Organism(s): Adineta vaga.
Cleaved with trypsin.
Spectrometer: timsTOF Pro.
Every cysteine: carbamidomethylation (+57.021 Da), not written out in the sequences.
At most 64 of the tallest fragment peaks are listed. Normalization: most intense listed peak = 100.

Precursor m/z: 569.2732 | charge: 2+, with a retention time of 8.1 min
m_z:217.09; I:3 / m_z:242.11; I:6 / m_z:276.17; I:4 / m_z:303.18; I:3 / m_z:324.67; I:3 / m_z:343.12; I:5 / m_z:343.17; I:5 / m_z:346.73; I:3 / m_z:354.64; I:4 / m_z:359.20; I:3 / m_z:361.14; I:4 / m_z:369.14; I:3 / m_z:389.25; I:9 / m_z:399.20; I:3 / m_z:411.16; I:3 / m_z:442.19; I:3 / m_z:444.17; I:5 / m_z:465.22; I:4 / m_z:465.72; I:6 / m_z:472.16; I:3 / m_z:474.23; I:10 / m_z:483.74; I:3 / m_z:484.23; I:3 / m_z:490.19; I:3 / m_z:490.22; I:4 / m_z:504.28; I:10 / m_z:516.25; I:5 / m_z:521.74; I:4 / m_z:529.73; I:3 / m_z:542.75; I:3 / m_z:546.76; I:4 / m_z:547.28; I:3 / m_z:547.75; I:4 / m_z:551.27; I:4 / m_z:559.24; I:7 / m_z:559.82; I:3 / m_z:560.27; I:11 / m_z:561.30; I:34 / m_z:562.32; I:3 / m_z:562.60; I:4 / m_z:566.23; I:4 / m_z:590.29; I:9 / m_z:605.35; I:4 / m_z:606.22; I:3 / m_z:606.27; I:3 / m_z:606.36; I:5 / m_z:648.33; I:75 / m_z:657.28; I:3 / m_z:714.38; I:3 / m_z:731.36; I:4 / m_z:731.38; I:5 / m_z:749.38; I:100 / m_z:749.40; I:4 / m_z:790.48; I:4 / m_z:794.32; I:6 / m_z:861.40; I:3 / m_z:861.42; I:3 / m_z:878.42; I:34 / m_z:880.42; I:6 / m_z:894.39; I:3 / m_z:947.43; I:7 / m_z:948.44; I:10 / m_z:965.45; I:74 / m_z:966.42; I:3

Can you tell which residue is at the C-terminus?
That is arginine (R).

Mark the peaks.
276.17 [y2 +TR], 389.25 [y3 +I], 504.28 [y4 +D], 561.30 [y5 +G], 648.33 [y6 +S], 324.67 [y6²⁺], 749.38 [y7 +T], 878.42 [y8 +E], 965.45 [y9 +S], 490.22 [b5], 861.40 [y8-NH3], 947.43 [y9-H2O], 474.23 [y9-H2O²⁺], 242.11 [b3-H2O], 559.24 [b6-H2O], 560.27 [prec-H2O²⁺]

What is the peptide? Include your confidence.
ATSETSGDITR, probability 0.99